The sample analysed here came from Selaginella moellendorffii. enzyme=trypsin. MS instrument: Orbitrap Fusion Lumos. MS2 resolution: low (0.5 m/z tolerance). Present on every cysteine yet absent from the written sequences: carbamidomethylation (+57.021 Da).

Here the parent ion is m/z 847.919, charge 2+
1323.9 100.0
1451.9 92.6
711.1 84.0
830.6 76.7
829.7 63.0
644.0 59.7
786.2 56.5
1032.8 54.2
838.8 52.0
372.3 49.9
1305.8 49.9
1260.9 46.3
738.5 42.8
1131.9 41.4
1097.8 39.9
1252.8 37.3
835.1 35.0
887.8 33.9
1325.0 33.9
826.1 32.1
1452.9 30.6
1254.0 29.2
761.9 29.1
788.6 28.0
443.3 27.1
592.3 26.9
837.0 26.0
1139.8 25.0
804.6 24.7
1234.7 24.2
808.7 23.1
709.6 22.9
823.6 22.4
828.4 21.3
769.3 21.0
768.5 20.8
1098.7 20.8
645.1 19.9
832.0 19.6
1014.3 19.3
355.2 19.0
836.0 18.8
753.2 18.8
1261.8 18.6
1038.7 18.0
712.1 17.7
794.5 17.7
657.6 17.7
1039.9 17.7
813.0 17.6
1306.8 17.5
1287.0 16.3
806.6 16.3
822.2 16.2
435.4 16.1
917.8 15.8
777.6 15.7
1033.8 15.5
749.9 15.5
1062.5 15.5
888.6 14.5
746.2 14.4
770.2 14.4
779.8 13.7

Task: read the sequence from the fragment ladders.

From precursor m/z 847.919 and charge 2+, the neutral mass comes to 1693.823 Da.

The y series is read from the C-terminus and starts from water plus a proton (19.018):
y? 372.3: +353.3 = a gap of unknown composition
y? 443.3: +71.0 = A
y? 657.6: +214.3 = a gap that fits D + V, or L/I + T (order open)
y? 788.6: +131.0 = M
y? 917.8: +129.2 = E
y? 1032.8: +115.0 = D
y? 1131.9: +99.1 = V
y? 1260.9: +129.0 = E
Whole peptide (MH+) minus the last y ion: 433.9 = a gap of unknown composition

We read the b series from the N-terminus, starting from a proton (1.007):
b? 435.4: +434.4 = a gap of unknown composition
b? 1038.7: +603.3 = a gap of unknown composition
b? 1139.8: +101.1 = T
b? 1252.8: +113.0 = L/I
b? 1323.9: +71.1 = A
b? 1451.9: +128.0 = K/Q
MH+ - H2O - last b ion: 224.9 = a gap that fits K/Q + P (order open)

From these steps alone: <gap 434.4>EVDEMTLA(K/Q)<gap 224.9>. L = Leu or Ile.

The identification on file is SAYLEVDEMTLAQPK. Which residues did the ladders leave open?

Gap 434.4 -> SAYL (434.217)
Gap 224.9 -> PK (225.148)
Total: 1693.823 Da calculated, 1693.823 Da from the precursor.

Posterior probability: 0.99
Marked peaks: 372.3 = y3+; 435.4 = b4+; 443.3 = y4+; 657.6 = y6+; 769.3 = y13++; 788.6 = y7+; 804.6 = y14++; 838.8 = precursor-H2O++; 917.8 = y8+; 1032.8 = y9+; 1033.8 = y9+ iso1; 1038.7 = b9+; 1131.9 = y10+; 1139.8 = b10+; 1234.7 = b11-H2O+; 1252.8 = b11+; 1254.0 = b11+ iso1; 1260.9 = y11+; 1261.8 = y11+ iso1; 1305.8 = b12-H2O+; 1306.8 = b12-H2O+ iso1; 1323.9 = b12+; 1325.0 = b12+ iso1; 1451.9 = b13+; 1452.9 = b13+ iso1